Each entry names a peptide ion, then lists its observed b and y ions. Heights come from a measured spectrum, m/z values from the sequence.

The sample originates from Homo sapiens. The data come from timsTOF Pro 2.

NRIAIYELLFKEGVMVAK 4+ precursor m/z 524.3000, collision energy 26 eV
366.214,623 b6^2+
455.272,402 b4
504.781,672 y9^2+
543.819,623 b9^2+
561.323,820 y10^2+
568.357,959 b5
604.349,467 y6
617.865,812 y11^2+
682.386,967 y12^2+
731.420,738 b6
733.391,1000 y7
763.918,541 y13^2+
860.462,853 b7
861.486,697 y8
1008.555,590 y9
1234.723,475 y11

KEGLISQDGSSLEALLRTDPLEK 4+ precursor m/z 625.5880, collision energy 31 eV
258.145,515 b2
428.250,738 b4
486.280,589 y8^2+
486.292,830 y4
541.334,878 b5
542.822,458 y9^2+
578.340,280 y10^2+
608.314,694 b12^2+
628.366,415 b6
642.862,1000 y11^2+
699.404,625 y12^2+
702.367,345 y6
742.920,668 y13^2+
756.425,192 b7
786.436,371 y14^2+
814.946,437 y15^2+
858.468,336 y7
871.452,493 b8
872.460,738 y16^2+
928.473,253 b9
936.489,358 y17^2+
971.552,96 y8
980.005,310 y18^2+
1015.505,332 b10
1084.636,227 y9
1102.537,262 b11
1155.673,140 y10
1284.716,223 y11

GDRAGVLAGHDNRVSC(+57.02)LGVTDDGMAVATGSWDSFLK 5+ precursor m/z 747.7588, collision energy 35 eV
407.265,282 y3
467.746,683 b10^2+
494.297,282 y4
520.756,278 y9^2+
609.324,291 y5
669.368,225 b7
706.848,128 y13^2+
740.405,291 b8
753.382,322 b15^2+
795.404,211 y6
797.426,40 b9
833.397,687 b16^2+
882.436,511 y7
918.450,392 b18^2+
934.485,330 b10
939.457,326 y8
950.443,185 y18^2+
967.984,167 b19^2+
1040.505,203 y9
1049.512,357 b11
1111.542,661 y10
1133.535,410 b22^2+
1162.046,1000 b23^2+
1163.555,621 b12
1210.610,251 y11
1227.566,392 b24^2+
1263.085,330 b25^2+
1281.647,93 y12
1312.619,396 b26^2+

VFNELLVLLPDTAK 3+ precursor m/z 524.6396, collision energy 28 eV
319.198,386 y3
322.684,708 y6^2+
361.187,585 b3
490.230,479 b4
531.277,567 y5
603.314,327 b5
644.361,637 y6
716.398,573 b6
757.445,1000 y7
815.466,667 b7
856.514,374 y8
969.598,140 y9

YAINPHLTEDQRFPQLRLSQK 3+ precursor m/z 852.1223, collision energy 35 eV
700.910,648 y11^2+
809.430,592 b7
873.468,696 y14^2+
1047.066,584 y17^2+
1104.088,1000 y18^2+
1154.548,592 b10

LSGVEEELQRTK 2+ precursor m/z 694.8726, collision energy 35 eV
486.256,275 b5
532.320,293 y4
615.298,293 b6
645.404,1000 y5
774.447,419 y6
1032.532,593 y8
1242.632,263 b11

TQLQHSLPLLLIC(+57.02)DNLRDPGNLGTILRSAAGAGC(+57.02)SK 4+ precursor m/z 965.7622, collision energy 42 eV
471.256,746 b4
608.315,746 b5
679.414,992 b12^2+
695.347,924 b6
808.431,475 b7
865.454,983 y18^2+
905.484,576 b8
964.463,76 y10
1018.568,441 b9
1066.070,568 b18^2+
1077.547,644 y11
1190.631,542 y12
1252.111,1000 y24^2+
1335.705,305 b24^2+